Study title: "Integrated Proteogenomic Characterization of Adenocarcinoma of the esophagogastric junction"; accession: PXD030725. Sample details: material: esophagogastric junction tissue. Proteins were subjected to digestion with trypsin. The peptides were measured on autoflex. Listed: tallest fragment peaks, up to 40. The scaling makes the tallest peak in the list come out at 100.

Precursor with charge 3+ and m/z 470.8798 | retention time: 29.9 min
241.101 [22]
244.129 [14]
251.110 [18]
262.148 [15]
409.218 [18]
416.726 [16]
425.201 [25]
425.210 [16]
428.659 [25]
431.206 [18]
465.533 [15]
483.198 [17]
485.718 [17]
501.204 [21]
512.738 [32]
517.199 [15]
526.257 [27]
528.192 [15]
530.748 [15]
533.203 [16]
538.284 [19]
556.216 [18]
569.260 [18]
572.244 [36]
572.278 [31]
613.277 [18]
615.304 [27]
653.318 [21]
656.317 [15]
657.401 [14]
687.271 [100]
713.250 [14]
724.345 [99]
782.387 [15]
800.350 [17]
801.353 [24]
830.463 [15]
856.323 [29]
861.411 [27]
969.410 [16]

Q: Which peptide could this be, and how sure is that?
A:
#1 WAEYHADIYDK 99%

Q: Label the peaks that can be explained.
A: y3 at 425.201, y4 at 538.284, y6 at 724.345, y7 at 861.411, y7++ at 431.206, y8++ at 512.738, y2-H2O at 244.129, int(AEYH) at 501.204

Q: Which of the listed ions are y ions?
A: y3, y4, y6, y7 and y8.